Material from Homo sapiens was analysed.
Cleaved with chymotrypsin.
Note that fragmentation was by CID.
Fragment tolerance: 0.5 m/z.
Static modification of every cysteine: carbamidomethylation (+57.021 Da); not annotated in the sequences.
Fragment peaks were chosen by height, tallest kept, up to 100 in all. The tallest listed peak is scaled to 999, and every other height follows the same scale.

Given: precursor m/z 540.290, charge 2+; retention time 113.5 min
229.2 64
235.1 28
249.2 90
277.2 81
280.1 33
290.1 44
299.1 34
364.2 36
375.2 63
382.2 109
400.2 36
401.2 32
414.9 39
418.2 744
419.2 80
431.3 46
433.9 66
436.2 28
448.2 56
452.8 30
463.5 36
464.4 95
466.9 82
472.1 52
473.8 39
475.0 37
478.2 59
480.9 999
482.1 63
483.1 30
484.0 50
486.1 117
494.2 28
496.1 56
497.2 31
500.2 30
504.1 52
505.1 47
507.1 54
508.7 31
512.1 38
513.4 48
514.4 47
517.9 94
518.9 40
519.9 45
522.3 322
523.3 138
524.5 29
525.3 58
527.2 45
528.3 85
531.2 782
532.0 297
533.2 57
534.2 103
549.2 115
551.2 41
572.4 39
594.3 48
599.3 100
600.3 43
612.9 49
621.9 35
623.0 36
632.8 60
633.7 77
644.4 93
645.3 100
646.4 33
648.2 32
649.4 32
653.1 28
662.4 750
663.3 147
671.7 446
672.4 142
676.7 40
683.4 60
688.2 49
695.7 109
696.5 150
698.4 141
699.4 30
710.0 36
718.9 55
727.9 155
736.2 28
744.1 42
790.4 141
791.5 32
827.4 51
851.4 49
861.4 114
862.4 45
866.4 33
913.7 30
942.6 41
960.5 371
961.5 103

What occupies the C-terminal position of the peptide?
Threonine, i.e. T.

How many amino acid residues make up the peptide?
The peptide has 10 residues.

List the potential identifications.
SFSNLIQAVT [0.99]

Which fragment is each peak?
- 290.1: y3
- 418.2: y4
- 235.1: b2
- 436.2: b4
- 549.2: b5
- 662.4: b6
- 790.4: b7
- 861.4: b8
- 960.5: b9
- 400.2: y4-H2O
- 827.4: y8-H2O
- 645.3: b6-NH3
- 942.6: b9-H2O
- 644.4: y6 or b6-H2O
- 646.4: b6-NH3 13C
- 663.3: b6 13C
- 791.5: b7 13C
- 862.4: b8 13C
- 961.5: b9 13C

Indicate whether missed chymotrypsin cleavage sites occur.
No cut occurred after F2 and L5, so the count is 2.

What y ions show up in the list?
y3 and y4.

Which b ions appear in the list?
b2, b4, b5, b6, b7, b8 and b9.

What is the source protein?
Aminopeptidase N (ANPEP, P15144), residues 897 to 906.